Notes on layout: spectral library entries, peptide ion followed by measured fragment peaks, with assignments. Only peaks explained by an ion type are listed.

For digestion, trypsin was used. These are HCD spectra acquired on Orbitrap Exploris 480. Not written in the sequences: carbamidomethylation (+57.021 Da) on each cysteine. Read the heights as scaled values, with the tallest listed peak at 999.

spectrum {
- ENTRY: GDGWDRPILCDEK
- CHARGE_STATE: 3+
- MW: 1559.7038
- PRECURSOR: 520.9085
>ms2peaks
(112.087,61) = immonium R-NH3
(129.102,681) = y1-H2O
(130.086,302) = y1-NH3
(133.043,131) = immonium C(cam)
(145.061,485) = a2
(147.113,515) = y1
(159.092,489) = immonium W
(173.056,627) = b2
(187.087,98) = y3-H2O(2+)
(230.077,67) = b3
(258.145,636) = y2-H2O
(276.156,539) = y2
(389.147,88) = LCD internal
(391.183,135) = y3
(405.107,72) = CDE internal
(482.271,90) = DRPI internal
(515.235,127) = prec-NH3(3+)
(515.771,337) = y8(2+)
(551.213,380) = y4
(564.277,56) = y9-H2O(2+)
(573.285,999) = y9(2+)
(599.285,65) = PILCD internal
(664.297,285) = y5
(666.324,216) = y10(2+)
(669.273,111) = b6-H2O
(694.835,657) = y11(2+)
(874.433,223) = y7
(879.411,60) = b8-H2O
}
Certainty: firm

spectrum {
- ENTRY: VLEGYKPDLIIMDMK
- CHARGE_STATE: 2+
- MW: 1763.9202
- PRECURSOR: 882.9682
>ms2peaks
(129.102,927) = y1-H2O
(130.086,150) = y1-NH3
(136.076,170) = immonium Y
(147.113,344) = y1
(185.165,509) = a2
(187.071,50) = EG internal
(199.180,22) = LI-CO internal
(213.087,32) = PD internal
(213.160,400) = b2
(227.176,26) = LI internal
(243.134,72) = LE internal
(247.075,62) = MD internal
(260.143,54) = y2-H2O
(278.153,652) = y2
(292.166,122) = YK internal
(300.156,85) = LEG internal
(326.171,155) = PDL internal
(342.202,83) = b3
(349.186,34) = GYK internal
(350.134,106) = EGY internal
(360.158,119) = IMD internal
(375.169,23) = y3-H2O
(393.180,255) = y3
(399.224,146) = b4
(439.255,215) = PDLI internal
(454.266,44) = KPDL internal
(463.218,59) = LEGY internal
(473.241,23) = IIMD internal
(478.229,25) = EGYK internal
(506.209,28) = y4-H2O
(508.277,23) = b9(2+)
(524.220,345) = y4
(534.291,213) = a5
(552.339,144) = PDLII internal
(562.286,127) = b5
(564.818,25) = b10(2+)
(602.326,67) = y10(2+)
(637.304,260) = y5
(683.379,60) = PDLIIM internal
(690.380,71) = b6
(712.369,68) = y12(2+)
(712.871,75) = y12(2+)+i
(750.387,75) = y6
(767.885,48) = y13-H2O(2+)
(776.890,107) = y13(2+)
(787.435,88) = b7
(833.432,118) = y14(2+)
(863.472,119) = y7
(902.460,66) = b8
(978.499,63) = y8
(987.556,20) = a9
(1015.546,220) = b9
(1057.542,63) = y9-H2O
(1075.552,999) = y9
(1100.638,32) = a10
(1128.629,324) = b10
(1203.647,230) = y10
(1241.712,100) = b11
(1366.711,49) = y11
(1423.730,129) = y12
(1487.781,145) = b13
(1534.767,26) = y13-H2O
(1552.775,90) = y13
}
Certainty: firm

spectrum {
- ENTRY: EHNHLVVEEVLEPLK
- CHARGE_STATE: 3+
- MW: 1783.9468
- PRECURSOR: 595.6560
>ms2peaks
(110.071,362) = immonium H
(129.102,999) = y1-H2O
(130.086,248) = y1-NH3
(147.113,614) = y1
(242.186,92) = y2-H2O
(260.197,116) = y2
(307.146,94) = b5-H2O(2+)
(316.151,312) = b5(2+)
(357.250,851) = y3
(358.162,116) = VEE internal
(365.685,274) = b6(2+)
(415.220,81) = b7(2+)
(468.281,187) = y4-H2O
(479.740,74) = b8(2+)
(486.293,131) = y4
(490.216,99) = a4
(500.200,243) = b4-H2O
(518.210,393) = b4
(544.263,158) = b9(2+)
(599.376,285) = y5
(603.299,92) = a5
(613.284,246) = b5-H2O
(631.295,396) = b5
(698.445,230) = y6
(712.353,224) = b6-H2O
(730.363,295) = b6
(811.421,78) = b7-H2O
(827.488,239) = y7
(829.430,98) = b7
(956.531,319) = y8
(1055.598,202) = y9
(1087.516,113) = b9
}
Certainty: firm